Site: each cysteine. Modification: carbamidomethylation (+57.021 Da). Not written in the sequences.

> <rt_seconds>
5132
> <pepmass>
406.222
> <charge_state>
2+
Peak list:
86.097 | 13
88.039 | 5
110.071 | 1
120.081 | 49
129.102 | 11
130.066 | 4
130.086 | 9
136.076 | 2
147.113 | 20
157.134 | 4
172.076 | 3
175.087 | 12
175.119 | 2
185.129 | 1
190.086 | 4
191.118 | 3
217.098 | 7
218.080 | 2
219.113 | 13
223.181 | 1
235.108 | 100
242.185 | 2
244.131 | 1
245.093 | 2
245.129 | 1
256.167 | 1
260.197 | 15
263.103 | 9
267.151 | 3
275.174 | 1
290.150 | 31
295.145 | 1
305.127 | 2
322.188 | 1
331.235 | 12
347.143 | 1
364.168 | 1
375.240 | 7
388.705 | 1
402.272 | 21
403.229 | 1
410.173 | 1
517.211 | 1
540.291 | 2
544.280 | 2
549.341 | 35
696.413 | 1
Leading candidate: DFFAAIK - 0.99
Molecular formula: C40H58N8O10; Calculated mass: 810.4276 Da; Share of listed intensity explained: 86%; Cleavages seen: 6 of 6; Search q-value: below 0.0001; Observed mass: 810.429 Da; Order not fixed by the main ion series: none
Peak annotations:
ion	m/z
immonium L/I	86.097
a1	88.039
immonium F	120.081
y1-H2O	129.102
y1-NH3	130.086
y1	147.113
int(AI-CO)	157.134
int(AI)	185.129
int(FA-CO)	191.118
int(FA)	219.113
a2	235.108
y2-H2O	242.185
b2-H2O	245.093
int(AAI)	256.167
y2	260.197
b2	263.103
int(FF-CO)	267.151
y5^2	275.174
int(FAA)	290.150
int(FF)	295.145
y3	331.235
y4	402.272
b3	410.173
y5	549.341
y6	696.413

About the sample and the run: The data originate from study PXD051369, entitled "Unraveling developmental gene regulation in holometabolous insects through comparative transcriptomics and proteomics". Sample from Bombyx mori. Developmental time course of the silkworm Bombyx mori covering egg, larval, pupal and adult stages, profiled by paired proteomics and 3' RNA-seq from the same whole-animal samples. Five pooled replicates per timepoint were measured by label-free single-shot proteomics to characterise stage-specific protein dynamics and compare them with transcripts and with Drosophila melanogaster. The sample: material: whole animal; time: pupa, day 3 post-pupation; stage: pupa. Peptides were produced with trypsin as the protease. The fragmentation method was HCD, and the measurements were made on Orbitrap Exploris 480.